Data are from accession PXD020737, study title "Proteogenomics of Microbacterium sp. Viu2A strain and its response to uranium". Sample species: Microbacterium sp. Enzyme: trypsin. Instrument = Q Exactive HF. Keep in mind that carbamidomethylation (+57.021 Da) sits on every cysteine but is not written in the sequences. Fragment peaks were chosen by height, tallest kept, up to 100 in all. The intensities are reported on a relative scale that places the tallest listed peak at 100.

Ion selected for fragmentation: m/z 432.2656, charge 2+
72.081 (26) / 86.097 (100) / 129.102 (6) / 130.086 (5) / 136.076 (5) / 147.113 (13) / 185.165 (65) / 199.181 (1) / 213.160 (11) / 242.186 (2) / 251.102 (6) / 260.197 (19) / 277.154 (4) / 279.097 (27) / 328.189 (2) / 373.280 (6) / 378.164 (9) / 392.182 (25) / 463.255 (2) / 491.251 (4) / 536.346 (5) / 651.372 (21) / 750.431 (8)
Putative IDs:
- LVDYLIK	firm, 99%
Formula: C42H70N8O11; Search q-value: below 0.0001; Residues whose order the peaks leave open: L1-V2
Fragment annotation: 72.081 V immonium, 86.097 L/I immonium, 129.102 y1-H2O, 130.086 y1-NH3, 136.076 Y immonium, 147.113 y1, 185.165 a2, 213.160 b2, 242.186 y2-H2O, 251.102 int(DY-CO), 260.197 y2, 277.154 int(YL), 279.097 int(DY), 328.189 b3, 373.280 y3, 378.164 int(VDY), 392.182 int(DYL), 463.255 a4, 491.251 b4, 536.346 y4, 651.372 y5